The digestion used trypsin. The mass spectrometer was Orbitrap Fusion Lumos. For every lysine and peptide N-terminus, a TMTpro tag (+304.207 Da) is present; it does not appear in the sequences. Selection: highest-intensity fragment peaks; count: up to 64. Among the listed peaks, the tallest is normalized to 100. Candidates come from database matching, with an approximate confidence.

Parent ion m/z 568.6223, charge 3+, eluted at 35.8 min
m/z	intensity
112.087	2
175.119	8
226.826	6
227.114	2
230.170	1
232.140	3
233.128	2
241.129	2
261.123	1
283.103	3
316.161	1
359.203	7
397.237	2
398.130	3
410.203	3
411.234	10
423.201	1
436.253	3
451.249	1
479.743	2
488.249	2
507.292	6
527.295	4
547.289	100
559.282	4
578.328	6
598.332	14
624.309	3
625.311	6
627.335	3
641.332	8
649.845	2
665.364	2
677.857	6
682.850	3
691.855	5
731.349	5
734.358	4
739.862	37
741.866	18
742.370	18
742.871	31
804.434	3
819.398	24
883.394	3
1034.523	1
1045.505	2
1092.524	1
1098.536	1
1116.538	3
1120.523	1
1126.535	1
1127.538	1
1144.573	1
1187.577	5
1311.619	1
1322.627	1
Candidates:
  MAASRPYAETM[Oxidation]R (prob. 99%)
Modified residues: oxidation on M11
Calculated monoisotopic mass: 1702.8456 Da
Error: -0.3 ppm
Neutral mass: 1702.845 Da
Peak assignments:
imm R-NH3	112.087
y1	175.119
y3-CH4SO	359.203
b5++	411.234
y3	423.201
b1	436.253
b6-NH3++	451.249
y4-CH4SO	488.249
b2	507.292
precursor-CH4SO+++	547.289
y5-CH4SO	559.282
b3	578.328
b9++	641.332
b4	665.364
b10-H2O++	682.850
b10++	691.855
b5-NH3	804.434
y7-CH4SO	819.398
y7	883.394
y9	1126.535
y9 M+1	1127.538